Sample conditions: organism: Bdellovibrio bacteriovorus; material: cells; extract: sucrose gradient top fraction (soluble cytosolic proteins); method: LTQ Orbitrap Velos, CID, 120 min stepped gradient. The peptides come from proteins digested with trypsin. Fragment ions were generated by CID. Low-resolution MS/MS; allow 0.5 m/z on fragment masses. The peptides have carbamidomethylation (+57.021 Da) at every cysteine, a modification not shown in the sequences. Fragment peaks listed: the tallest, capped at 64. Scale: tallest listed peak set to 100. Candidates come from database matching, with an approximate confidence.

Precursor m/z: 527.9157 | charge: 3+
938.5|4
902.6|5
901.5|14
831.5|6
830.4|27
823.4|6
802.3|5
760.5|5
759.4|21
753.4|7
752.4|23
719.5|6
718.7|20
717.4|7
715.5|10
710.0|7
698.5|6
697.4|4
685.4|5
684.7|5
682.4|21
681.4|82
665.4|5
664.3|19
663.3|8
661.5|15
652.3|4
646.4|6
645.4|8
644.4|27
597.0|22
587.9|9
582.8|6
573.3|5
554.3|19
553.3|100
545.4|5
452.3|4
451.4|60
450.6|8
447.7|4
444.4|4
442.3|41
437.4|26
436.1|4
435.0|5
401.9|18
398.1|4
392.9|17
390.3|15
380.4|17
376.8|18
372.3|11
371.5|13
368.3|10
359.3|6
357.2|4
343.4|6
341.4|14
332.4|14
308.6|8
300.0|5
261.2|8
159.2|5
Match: WRDSVDAAQYENK 99%
Modifications: none; Formula: C68H100N20O24; Theoretical neutral mass: 1580.7219 Da; Precursor error: +2.1 ppm; Explained intensity: 75%; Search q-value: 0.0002; Order not shown by the fragments: D3-S4
Peak annotations:
mz,ion
261.2,y2
390.3,y3
553.3,y4
681.4,y5
341.4,y5++
752.4,y6
376.8,y6++
823.4,y7
938.5,y8
698.5,y12++
343.4,b2
545.4,b4
644.4,b5
759.4,b6
380.4,b6++
830.4,b7
901.5,b8
451.4,b8++
597.0,b10++
661.5,b11++
718.7,b12++
663.3,y5-H2O
664.3,y5-NH3
371.5,b6-H2O++
442.3,b8-H2O++
587.9,b10-H2O++
554.3,y4 iso1
645.4,b5 iso1
665.4,y5-NH3 iso1
682.4,y5 iso1
753.4,y6 iso1
760.5,b6 iso1
831.5,b7 iso1
902.6,b8 iso1